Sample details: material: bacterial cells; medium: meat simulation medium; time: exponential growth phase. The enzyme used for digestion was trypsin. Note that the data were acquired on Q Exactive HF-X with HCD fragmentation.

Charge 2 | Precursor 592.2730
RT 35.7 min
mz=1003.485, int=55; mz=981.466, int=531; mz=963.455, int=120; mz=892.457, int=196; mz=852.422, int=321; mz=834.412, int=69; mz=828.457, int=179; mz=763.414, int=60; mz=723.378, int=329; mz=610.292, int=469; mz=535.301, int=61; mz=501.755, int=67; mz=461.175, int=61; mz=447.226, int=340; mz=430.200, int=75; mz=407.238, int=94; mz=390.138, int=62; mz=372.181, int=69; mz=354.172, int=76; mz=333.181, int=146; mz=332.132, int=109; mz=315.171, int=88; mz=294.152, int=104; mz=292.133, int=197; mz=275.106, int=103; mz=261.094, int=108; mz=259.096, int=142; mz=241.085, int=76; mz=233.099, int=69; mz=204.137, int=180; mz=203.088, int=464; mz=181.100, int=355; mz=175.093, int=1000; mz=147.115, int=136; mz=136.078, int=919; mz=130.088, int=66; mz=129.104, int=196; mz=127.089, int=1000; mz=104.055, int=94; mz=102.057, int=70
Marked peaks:
m/z 175.09: a_2
m/z 136.08: immonium Y
m/z 981.47: y_8
m/z 610.29: y_5
m/z 203.09: b_2
m/z 447.23: y_4
m/z 723.38: y_6
m/z 852.42: y_7
m/z 129.10: y_1-H2O
m/z 204.14: y_2
m/z 333.18: y_3
m/z 259.10: int EE
m/z 147.12: y_1
m/z 963.46: y_8-H2O
m/z 332.13: b_3
m/z 261.09: int ME
m/z 104.06: immonium M
m/z 315.17: y_3-H2O
m/z 241.09: int EE-H2O
m/z 354.17: int EEL-H2O
m/z 430.20: y_4-NH3
m/z 102.06: immonium E
m/z 372.18: int EEL
m/z 834.41: y_7-H2O
m/z 233.10: int ME-CO
m/z 130.09: y_1-NH3
m/z 390.14: int MEE
m/z 461.18: b_4
Hits:
1. AMEELYNEGK (confidence 0.90)
Mods: none
Formula: C50H78N12O19S
Precursor error: +7.4 ppm
Explained intensity: 72%
Measured neutral mass: 1182.531 Da